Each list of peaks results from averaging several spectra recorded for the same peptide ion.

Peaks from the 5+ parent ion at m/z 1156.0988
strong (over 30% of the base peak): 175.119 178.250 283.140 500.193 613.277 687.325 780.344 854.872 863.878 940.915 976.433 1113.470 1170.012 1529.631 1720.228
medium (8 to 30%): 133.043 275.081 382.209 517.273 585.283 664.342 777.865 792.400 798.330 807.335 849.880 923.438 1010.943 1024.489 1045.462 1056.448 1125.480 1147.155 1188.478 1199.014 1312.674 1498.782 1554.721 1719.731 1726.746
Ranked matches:
  SSRPC[Carbamidomethyl]VPPSC[Carbamidomethyl]HSC[Carbamidomethyl]TLPGAC[Carbamidomethyl]NIPANVSNC[Carbamidomethyl]NWFC[Carbamidomethyl]EGSFNGSEKETMQFLNDR: high, 90%
Modifications: carbamidomethylation on C5, carbamidomethylation on C10, carbamidomethylation on C13, carbamidomethylation on C19, carbamidomethylation on C28 and carbamidomethylation on C32 | Explained intensity: 80% | Protein: Keratin, type I cuticular Ha1 (KRT31, Q15323) | Protein's organism: Homo sapiens
Peak labels: C(cam) immonium 133.043, y1 175.119, C[Carbamidomethyl]N internal 275.081, PAN internal 283.140, PANV internal 382.209, PGAC[Carbamidomethyl]N internal 500.193, y4 517.273, PGAC[Carbamidomethyl]NI internal 613.277, y5 664.342, b6 687.325, y13++ 777.865, b21+++ 780.344, y6 792.400, b14-H2O++ 798.330, b14++ 807.335, b15-H2O++ 854.872, b15++ 863.878, y7 923.438, b17++ 940.915, b18++ 976.433, y8 1024.489, b19++ 1056.448, b20++ 1113.470, b21++ 1170.012, y13 1554.721, y29++ 1719.731, y29++ isotope 1720.228, b15 1726.746

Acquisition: Sample organism: Homo sapiens. Fragmentation | HCD.